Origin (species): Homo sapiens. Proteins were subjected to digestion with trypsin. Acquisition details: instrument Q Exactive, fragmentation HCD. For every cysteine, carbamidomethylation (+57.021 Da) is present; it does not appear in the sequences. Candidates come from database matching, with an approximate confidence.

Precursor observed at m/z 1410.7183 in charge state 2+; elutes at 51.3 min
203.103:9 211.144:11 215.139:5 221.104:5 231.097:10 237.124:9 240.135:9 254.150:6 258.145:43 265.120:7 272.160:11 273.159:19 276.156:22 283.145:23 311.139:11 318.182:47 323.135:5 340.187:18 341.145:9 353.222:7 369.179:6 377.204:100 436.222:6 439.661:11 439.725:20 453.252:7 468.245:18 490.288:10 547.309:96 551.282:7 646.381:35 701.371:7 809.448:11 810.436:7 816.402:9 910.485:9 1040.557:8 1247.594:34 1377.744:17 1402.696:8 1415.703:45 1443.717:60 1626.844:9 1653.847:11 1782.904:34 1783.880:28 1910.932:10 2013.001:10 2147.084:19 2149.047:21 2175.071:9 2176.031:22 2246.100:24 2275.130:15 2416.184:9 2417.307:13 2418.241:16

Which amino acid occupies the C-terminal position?
Lysine, K.

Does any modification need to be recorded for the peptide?
None.

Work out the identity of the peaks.
276.156,y2 +EK
377.204,y3 +T
490.288,y4 +I
547.309,y5 +G
646.381,y6 +V
809.448,y7 +Y
910.485,y8 +T
1377.744,y12
318.182,b3 +GLF
1247.594,b10
1443.717,b12 +PV
1653.847,b14 +PL
1782.904,b15 +E
1910.932,b16 +Q
2175.071,b18 +TY
258.145,y2-H2O
203.103,int. TE-CO
211.144,int. PL
215.139,int. IT
231.097,int. TE
237.124,int. TY-CO
254.150,int. GIT-H2O
265.120,int. TY
272.160,int. GIT
283.145,int. FY-CO
311.139,int. FY
340.187,int. PLE
468.245,int. PLEQ

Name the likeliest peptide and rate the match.
GLFYFDNSFRPVPLEQTYVGITEK (0.99)

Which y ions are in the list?
y2, y3, y4, y5, y6, y7, y8 and y12.

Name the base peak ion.
At m/z 377.204: y3, corresponding to the last 3 residues (TEK), charge 1+.

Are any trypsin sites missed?
None present.